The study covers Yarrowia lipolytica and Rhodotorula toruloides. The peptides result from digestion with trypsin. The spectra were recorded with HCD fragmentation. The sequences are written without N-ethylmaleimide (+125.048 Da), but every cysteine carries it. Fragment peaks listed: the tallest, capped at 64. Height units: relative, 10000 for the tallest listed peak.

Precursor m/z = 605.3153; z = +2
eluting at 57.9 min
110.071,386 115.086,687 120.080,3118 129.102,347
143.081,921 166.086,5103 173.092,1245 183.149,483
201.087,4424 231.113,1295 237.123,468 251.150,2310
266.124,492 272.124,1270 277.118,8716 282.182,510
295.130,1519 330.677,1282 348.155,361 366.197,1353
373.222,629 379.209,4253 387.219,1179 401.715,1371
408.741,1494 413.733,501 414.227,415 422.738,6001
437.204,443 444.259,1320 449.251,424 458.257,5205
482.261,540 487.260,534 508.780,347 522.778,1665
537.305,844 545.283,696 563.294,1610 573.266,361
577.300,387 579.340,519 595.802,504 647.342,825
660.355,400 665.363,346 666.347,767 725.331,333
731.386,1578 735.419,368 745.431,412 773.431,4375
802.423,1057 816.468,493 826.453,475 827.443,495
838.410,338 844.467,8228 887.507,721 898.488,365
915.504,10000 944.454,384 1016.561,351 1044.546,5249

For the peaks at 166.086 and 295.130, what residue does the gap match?
Delta = 129.044; match: glutamate (E) (residue mass 129.043).

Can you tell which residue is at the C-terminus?
F = phenylalanine.

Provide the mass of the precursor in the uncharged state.
Neutral mass = 2 × (m/z − 1.00728) = 1208.616 Da.

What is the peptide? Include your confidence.
IHQPSPLAAEF (prob. 99%)

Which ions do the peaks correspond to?
110.071 H immonium; 115.086 internal AA-CO; 120.080 F immonium; 143.081 internal AA; 166.086 y1; 173.092 internal AE-CO; 201.087 internal AE; 251.150 b2; 266.124 internal HQ; 272.124 internal AAE; 277.118 y2-H2O; 282.182 internal PLA; 295.130 y2; 330.677 b6^2+; 348.155 y3-H2O; 379.209 b3; 387.219 b7^2+; 413.733 b8-H2O^2+; 414.227 b8-NH3^2+; 422.738 b8^2+; 437.204 y4; 449.251 b9-H2O^2+; 458.257 b9^2+; 482.261 internal PLAAE; 522.778 b10^2+; 537.305 internal PSPLAA; 545.283 b5-H2O; 563.294 b5; 647.342 y6; 745.431 a7; 773.431 b7; 816.468 a8; 826.453 b8-H2O; 827.443 b8-NH3; 844.467 b8; 887.507 a9; 915.504 b9; 1044.546 b10

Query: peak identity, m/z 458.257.
The ion at m/z 458.257 is b9^2+, corresponding to the first 9 residues (IHQPSPLAA), charge 2+.

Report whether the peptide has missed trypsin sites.
None present.

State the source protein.
GTP cyclohydrolase 1 (RHTO0S_05e09054g, A0A061AUS6, Rhodotorula toruloides), residues 14 to 24; the same sequence is also encoded elsewhere (other genes: 1).

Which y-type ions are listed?
y1, y2, y4 and y6.